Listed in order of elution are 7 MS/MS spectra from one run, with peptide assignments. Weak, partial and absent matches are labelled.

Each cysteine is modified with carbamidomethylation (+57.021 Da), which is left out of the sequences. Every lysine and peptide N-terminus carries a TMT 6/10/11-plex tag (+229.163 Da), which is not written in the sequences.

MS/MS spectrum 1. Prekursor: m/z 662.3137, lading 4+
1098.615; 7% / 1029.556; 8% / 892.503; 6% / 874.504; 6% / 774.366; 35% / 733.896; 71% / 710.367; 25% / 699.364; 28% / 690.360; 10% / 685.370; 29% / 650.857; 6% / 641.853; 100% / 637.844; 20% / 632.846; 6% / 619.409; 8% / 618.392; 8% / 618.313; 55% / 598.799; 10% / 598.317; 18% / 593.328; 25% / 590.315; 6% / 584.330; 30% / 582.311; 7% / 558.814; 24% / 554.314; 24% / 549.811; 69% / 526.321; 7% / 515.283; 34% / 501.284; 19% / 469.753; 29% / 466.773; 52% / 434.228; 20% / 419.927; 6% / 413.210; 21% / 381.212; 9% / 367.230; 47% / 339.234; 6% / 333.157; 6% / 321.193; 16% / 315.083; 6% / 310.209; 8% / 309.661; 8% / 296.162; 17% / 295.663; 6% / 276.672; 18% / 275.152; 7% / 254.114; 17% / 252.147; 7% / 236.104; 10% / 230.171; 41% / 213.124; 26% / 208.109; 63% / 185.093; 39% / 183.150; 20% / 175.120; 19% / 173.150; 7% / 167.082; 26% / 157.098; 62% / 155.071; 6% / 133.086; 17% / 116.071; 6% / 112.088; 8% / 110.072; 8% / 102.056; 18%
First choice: M[+15.9949]GPSSS[+79.9663]PIPSPSPS[+79.9663]PTDSKR [70%]; else M[+15.9949]GPSSS[+79.9663]PIPSPS[+79.9663]PSPTDSKR [20%]; else M[+15.9949]GPSS[+79.9663]SPIPSPSPS[+79.9663]PTDSKR [5%]
Too few site-determining ions to place the modification firmly.
Identified fragments (first sequence):
175.120: y1 +R
619.409: y3 +SK
310.209: y3^2
466.773: y6^2 +PTD
598.799: y8^2 +PS[+79.9663]
434.228: b2 +M[+15.9949]G
618.313: b4 +PS
501.284: y7-H3PO4^2
1098.615: y8-H3PO4
549.811: y8-H3PO4^2
593.328: y9-H3PO4^2
641.853: y10-H3PO4^2
685.370: y11-H3PO4^2
733.896: y12-H3PO4^2
554.314: b4-CH4SO
774.366: b6-H3PO4
590.315: a4
112.088: imm. R-NH3
230.171: cleaved tag

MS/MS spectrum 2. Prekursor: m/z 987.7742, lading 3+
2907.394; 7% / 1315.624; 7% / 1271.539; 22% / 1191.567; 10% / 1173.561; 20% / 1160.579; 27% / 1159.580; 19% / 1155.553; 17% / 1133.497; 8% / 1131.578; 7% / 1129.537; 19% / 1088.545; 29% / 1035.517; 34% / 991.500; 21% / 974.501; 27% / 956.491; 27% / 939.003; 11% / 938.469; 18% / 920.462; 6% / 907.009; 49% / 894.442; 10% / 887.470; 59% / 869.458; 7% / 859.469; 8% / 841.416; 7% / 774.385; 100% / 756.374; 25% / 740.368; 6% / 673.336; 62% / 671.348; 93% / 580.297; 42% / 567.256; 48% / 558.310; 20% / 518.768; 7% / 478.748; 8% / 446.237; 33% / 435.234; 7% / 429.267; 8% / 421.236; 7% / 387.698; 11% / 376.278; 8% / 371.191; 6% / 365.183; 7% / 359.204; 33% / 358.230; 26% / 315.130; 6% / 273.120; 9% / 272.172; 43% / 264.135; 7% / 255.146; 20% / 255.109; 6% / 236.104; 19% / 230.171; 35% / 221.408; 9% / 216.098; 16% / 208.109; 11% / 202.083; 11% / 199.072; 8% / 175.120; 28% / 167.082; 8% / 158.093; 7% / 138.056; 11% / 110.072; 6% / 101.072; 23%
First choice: QAEDTISNASSQLSS[+79.9663]PPTS[+79.9663]PQSSPR [70%]; else QAEDTISNASSQLS[+79.9663]SPPTS[+79.9663]PQSSPR [15%]; else QAEDTISNASS[+79.9663]QLSSPPTS[+79.9663]PQSSPR [5%]
Too few site-determining ions to place the modification firmly.
Identified fragments (first sequence):
175.120: y1 +R
272.172: y2 +P
359.204: y3 +S
446.237: y4 +S
671.348: y6 +PQ
1133.497: y10
567.256: y10^2
358.230: b1 +Q
429.267: b2 +A
558.310: b3 +E
673.336: b4 +D
774.385: b5 +T
887.470: b6 +I
974.501: b7 +S
1088.545: b8 +N
1159.580: b9 +A
158.093: y1-NH3
255.146: y2-NH3
740.368: y7-H3PO4
841.416: y8-H3PO4
938.469: y9-H3PO4
1035.517: y10-H3PO4
756.374: b5-H2O
869.458: b6-H2O
956.491: b7-H2O
1315.624: b11-H2O
859.469: a6
202.083: internal SN
216.098: internal SQ
255.109: internal SNA-H2O
273.120: internal SNA
101.072: imm. Q
230.171: cleaved tag
1160.579: b9 M+1

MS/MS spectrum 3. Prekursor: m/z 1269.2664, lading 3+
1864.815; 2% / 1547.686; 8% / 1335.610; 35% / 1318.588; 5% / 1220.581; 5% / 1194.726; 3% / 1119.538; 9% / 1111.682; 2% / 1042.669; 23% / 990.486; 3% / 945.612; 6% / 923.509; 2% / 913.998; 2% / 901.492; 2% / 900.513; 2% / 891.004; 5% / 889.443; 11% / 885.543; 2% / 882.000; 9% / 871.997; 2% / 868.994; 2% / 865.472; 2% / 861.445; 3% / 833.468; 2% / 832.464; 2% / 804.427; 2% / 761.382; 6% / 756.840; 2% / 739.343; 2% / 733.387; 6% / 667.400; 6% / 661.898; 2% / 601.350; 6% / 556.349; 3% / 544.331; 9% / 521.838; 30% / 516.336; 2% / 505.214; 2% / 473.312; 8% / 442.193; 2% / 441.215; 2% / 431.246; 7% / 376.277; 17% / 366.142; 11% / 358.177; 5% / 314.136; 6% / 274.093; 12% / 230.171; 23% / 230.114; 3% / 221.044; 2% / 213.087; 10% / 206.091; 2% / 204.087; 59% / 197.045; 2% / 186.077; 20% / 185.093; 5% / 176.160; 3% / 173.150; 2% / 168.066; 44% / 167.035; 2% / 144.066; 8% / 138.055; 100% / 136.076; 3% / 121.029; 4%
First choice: GGSLGCQTETDPDTQSPPYM[+15.9949]GATS[+79.9663]PPKDK [95%]
Identified fragments:
376.277: y1 +K
945.612: y4 +PKD
473.312: y4^2
1042.669: y5 +P
521.838: y5^2
431.246: b3 +GGS
544.331: b4 +L
601.350: b5 +G
761.382: b6 +C
889.443: b7 +Q
990.486: b8 +T
1119.538: b9 +E
1220.581: b10 +T
1335.610: b11 +D
1547.686: b13 +PD
1111.682: y6-H3PO4
556.349: y6-H3PO4^2
1318.588: b11-NH3
516.336: a4
733.387: a6
861.445: a7
230.114: internal GAT
314.136: internal TDP
358.177: internal PPY
442.193: internal PDTQ
505.214: internal PPYM[+15.9949]
667.400: internal PPKD
136.076: imm. Y
230.171: cleaved tag

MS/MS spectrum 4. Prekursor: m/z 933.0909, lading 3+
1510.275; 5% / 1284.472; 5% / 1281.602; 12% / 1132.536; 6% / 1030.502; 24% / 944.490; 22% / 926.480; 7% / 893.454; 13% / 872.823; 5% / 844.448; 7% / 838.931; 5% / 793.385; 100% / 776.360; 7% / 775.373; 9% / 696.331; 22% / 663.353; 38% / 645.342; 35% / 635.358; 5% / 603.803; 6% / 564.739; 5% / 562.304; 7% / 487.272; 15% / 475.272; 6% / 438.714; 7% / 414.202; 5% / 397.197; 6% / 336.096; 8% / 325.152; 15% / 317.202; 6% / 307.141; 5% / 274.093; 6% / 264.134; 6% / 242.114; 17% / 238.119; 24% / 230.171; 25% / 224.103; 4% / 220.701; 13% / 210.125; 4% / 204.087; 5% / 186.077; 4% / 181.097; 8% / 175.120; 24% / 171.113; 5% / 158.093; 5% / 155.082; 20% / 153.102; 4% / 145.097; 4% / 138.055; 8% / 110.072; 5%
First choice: SGTSTPTT[+79.9663]PGSTAITPGT[+79.9663]PPSYSSR [40%]; else SGTSTPTTPGSTAIT[+79.9663]PGT[+79.9663]PPSYSSR [25%]; else SGTSTPT[+79.9663]TPGSTAITPGT[+79.9663]PPSYSSR [10%]; else SGTSTPTTPGS[+79.9663]TAITPGT[+79.9663]PPSYSSR [5%]
Too few site-determining ions to place the modification firmly.
Identified fragments (first sequence):
175.120: y1 +R
696.331: y6
793.385: y7 +P
397.197: y7^2
564.739: y10^2 +PGT[+79.9663]
317.202: b1 +S
475.272: b3 +GT
562.304: b4 +S
663.353: b5 +T
158.093: y1-NH3
775.373: y7-H2O
776.360: y7-NH3
438.714: y8-H3PO4^2
1030.502: y10-H3PO4
645.342: b5-H2O
944.490: b8-H3PO4
635.358: a5
155.082: internal PG
224.103: internal PGS-H2O
242.114: internal PGS
336.096: internal T[+79.9663]PG
414.202: internal PGSTA
230.171: cleaved tag

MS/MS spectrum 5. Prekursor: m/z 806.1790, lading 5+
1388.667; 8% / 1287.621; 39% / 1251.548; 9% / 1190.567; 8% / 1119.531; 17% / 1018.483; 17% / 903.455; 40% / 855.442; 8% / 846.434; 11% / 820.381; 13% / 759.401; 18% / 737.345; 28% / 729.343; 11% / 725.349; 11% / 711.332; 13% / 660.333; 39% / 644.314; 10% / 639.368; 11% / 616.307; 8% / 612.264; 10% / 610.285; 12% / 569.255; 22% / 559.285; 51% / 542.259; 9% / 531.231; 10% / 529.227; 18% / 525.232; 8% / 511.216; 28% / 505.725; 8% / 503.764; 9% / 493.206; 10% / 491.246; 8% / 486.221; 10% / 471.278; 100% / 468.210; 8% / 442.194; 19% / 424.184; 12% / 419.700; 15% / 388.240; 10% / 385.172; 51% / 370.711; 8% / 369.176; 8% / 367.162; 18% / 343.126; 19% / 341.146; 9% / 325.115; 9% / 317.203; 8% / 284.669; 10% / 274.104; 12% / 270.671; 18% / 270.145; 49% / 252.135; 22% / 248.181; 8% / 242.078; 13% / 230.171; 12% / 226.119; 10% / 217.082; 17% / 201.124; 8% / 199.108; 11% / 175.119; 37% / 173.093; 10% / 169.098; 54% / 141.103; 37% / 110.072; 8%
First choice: SAT[+79.9663]PATDGSATPATDGSVTPATDGSITPATDGSVTPATDR [90%]
Identified fragments:
175.119: y1 +R
559.285: y5
660.333: y6 +T
759.401: y7 +V
846.434: y8 +S
903.455: y9 +G
1018.483: y10 +D
1119.531: y11 +T
1190.567: y12 +A
1287.621: y13 +P
644.314: y13^2
1388.667: y14 +T
317.203: b1 +S
388.240: b2 +A
569.255: b3 +T[+79.9663]
737.345: b5 +PA
542.259: y5-NH3
471.278: b3-H3PO4
639.368: b5-H3PO4
820.381: b6-H2O
855.442: b7-H3PO4
1251.548: b11-H2O
141.103: internal PA-CO
169.098: internal PA
173.093: internal AT
199.108: internal TP
201.124: internal VT
217.082: internal TD
252.135: internal PAT-H2O
270.145: internal PAT
274.104: internal TDG
385.172: internal PATD
442.194: internal PATDG
529.227: internal PATDGS
230.171: cleaved tag

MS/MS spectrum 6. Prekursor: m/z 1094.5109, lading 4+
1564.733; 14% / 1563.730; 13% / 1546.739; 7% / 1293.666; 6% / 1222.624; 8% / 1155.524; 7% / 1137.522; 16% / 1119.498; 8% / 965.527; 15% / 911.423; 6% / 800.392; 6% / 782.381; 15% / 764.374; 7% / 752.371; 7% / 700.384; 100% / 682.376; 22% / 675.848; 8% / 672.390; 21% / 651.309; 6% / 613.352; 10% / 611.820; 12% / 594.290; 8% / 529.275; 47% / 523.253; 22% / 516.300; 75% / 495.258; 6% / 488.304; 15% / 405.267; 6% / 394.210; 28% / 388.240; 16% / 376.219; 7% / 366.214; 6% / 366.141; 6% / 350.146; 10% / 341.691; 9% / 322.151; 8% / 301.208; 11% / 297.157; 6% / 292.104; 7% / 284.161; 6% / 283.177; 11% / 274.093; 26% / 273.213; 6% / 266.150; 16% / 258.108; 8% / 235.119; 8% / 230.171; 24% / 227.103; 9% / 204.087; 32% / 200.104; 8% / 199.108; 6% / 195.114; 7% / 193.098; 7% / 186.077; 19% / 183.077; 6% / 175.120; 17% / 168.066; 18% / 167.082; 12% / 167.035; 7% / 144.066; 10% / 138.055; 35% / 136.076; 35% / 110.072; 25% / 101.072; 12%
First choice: ASQPSPPAQEAGYSTLAQSYTPDHPSELPEEPSS[+79.9663]PQER [55%]; else ASQPSPPAQEAGYSTLAQSYTPDHPSELPEEPS[+79.9663]SPQER [20%]
Too few site-determining ions to place the modification firmly.
Identified fragments (first sequence):
175.120: y1 +R
529.275: y4 +PQE
301.208: b1 +A
388.240: b2 +S
516.300: b3 +Q
613.352: b4 +P
700.384: b5 +S
965.527: b8 +PPA
1222.624: b10 +QE
1293.666: b11 +A
782.381: y7-H3PO4
911.423: y8-H3PO4
1137.522: y10-H3PO4
1563.730: y14-H3PO4
682.376: b5-H2O
273.213: a1
488.304: a3
672.390: a5
195.114: internal PP
199.108: internal TP
200.104: internal AQ
227.103: internal PE
235.119: internal HP
258.108: internal QE
266.150: internal PPA
297.157: internal PAQ
322.151: internal HPS
350.146: internal PDH
394.210: internal PPAQ
523.253: internal PPAQE
594.290: internal PPAQEA
101.072: imm. Q
110.072: imm. H
136.076: imm. Y
230.171: cleaved tag
1564.733: y14-H3PO4 M+1

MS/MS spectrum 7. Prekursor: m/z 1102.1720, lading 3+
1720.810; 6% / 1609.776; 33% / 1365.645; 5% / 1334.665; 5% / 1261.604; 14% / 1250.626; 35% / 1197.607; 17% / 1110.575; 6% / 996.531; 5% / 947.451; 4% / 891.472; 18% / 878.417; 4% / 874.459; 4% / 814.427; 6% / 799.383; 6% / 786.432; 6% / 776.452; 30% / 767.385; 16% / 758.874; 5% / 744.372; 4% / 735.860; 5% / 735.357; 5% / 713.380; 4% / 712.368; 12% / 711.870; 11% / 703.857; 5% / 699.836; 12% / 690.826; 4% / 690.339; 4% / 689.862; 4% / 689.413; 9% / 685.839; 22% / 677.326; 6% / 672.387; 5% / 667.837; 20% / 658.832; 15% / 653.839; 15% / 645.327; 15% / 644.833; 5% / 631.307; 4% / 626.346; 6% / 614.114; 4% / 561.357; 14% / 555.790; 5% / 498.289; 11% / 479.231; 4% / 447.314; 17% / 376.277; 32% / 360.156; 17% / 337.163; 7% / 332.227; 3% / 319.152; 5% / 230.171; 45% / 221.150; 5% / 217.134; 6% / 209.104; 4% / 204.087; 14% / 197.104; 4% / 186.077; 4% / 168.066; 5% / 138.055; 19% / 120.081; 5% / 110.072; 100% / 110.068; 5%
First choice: M[+15.9949]GQAGSTIS[+79.9663]NSHAQPFDFPDDSQNAK [35%]; else M[+15.9949]GQAGS[+79.9663]TISNSHAQPFDFPDDSQNAK [25%]; else M[+15.9949]GQAGSTISNS[+79.9663]HAQPFDFPDDSQNAK [25%]; else M[+15.9949]GQAGST[+79.9663]ISNSHAQPFDFPDDSQNAK [15%]
Too few site-determining ions to place the modification firmly.
Identified fragments (first sequence):
376.277: y1 +K
447.314: y2 +A
561.357: y3 +N
689.413: y4 +Q
776.452: y5 +S
891.472: y6 +D
1250.626: y9 +FPD
1365.645: y10 +D
1609.776: y12 +PF
690.339: b5
878.417: b7 +ST
672.387: y4-NH3
874.459: y6-NH3
1720.810: y13-NH3
498.289: b3-CH4SO
626.346: b5-CH4SO
713.380: b6-CH4SO
814.427: b7-CH4SO
1261.604: b11-H3PO4
699.836: b12-H3PO4^2
735.357: b13-H3PO4^2
799.383: b14-H3PO4^2
209.104: internal HA
337.163: internal HAQ
360.156: internal PFD
110.072: imm. H
120.081: imm. F
230.171: cleaved tag
735.860: b13-H3PO4^2 M+1

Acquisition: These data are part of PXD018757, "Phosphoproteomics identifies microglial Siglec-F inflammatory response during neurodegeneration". The analysed material came from Mus musculus. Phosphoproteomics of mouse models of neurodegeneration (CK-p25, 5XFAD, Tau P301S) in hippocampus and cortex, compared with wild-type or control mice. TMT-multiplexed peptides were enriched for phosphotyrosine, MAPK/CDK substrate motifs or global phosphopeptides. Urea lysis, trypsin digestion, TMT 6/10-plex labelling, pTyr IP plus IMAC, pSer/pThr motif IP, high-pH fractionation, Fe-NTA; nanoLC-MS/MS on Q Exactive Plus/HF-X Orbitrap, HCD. Conditions of this sample: method: TMT labelled, phosphopeptide enrichment, LC-MS/MS. Digestion was done with trypsin. Which fragmentation method? HCD.